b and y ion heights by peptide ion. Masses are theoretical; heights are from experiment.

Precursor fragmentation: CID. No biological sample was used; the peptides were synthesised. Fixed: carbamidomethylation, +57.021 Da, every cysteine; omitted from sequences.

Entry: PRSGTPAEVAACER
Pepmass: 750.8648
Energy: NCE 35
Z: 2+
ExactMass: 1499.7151
x: [254.161,304.162,341.193,398.215,417.692,448.235,464.192,483.754,499.262,501.737,535.229,580.772,596.315,599.288,606.266,624.288,663.809,667.352,702.338,705.335,796.395,834.377,895.463,905.415,966.500,1002.467,1037.537,1103.515,1160.536,1197.568,1247.568,1326.611]
i: [13.5,5.4,8.1,5.4,5.4,5.4,18.9,8.1,10.8,2.7,24.3,13.5,5.4,8.1,29.7,5.4,10.8,13.5,13.5,100.0,54.1,10.8,16.2,10.8,21.6,75.7,27.0,13.5,18.9,5.4,64.8,67.6]
ann: ["b2","y2","b3","b4","y7^2","b9^2","y3","b10^2","b5","y9^2","y4","y11^2","b6","b12^2","y5","y12^2","b13^2","b7","y13^2","y6","b8","y7","b9","y8","b10","y9","b11","y10","y11","b12","y12","b13"]

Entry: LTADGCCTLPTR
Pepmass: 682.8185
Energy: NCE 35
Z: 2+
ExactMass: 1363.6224
x: [215.139,276.167,373.219,374.195,401.203,454.210,458.225,482.721,486.303,540.234,575.753,587.351,618.255,626.276,747.382,778.286,879.333,907.412,964.434,992.418,1079.461,1150.498,1190.518]
i: [3.0,2.0,100.0,22.0,8.0,1.0,1.0,1.0,19.0,3.0,27.0,10.0,3.0,12.0,16.0,6.0,5.0,8.0,25.0,24.0,17.0,18.0,2.0]
ann: ["b2","y2","y3","y6^2","b4","y7^2","b5","y8^2","y4","y9^2","y10^2","y5","b6","y11^2","y6","b7","b8","y7","y8","b9","y9","y10","b11"]

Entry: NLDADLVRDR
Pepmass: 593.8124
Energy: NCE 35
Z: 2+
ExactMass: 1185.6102
x: [175.119,228.134,290.146,329.703,343.161,387.217,414.198,422.735,446.247,449.243,480.249,506.757,529.225,536.791,545.315,642.309,658.399,741.378,773.426,844.464,897.479,959.490,1012.506]
i: [9.0,8.0,5.0,49.0,6.0,6.0,4.0,100.0,3.0,2.0,16.0,6.0,14.0,19.0,15.0,5.0,15.0,5.0,14.0,3.0,4.0,9.0,30.0]
ann: ["y1","b2","y2","y5^2","b3","y6^2","b4","y7^2","y3","b8^2","y8^2","b9^2","b5","y9^2","y4","b6","y5","b7","y6","y7","b8","y8","b9"]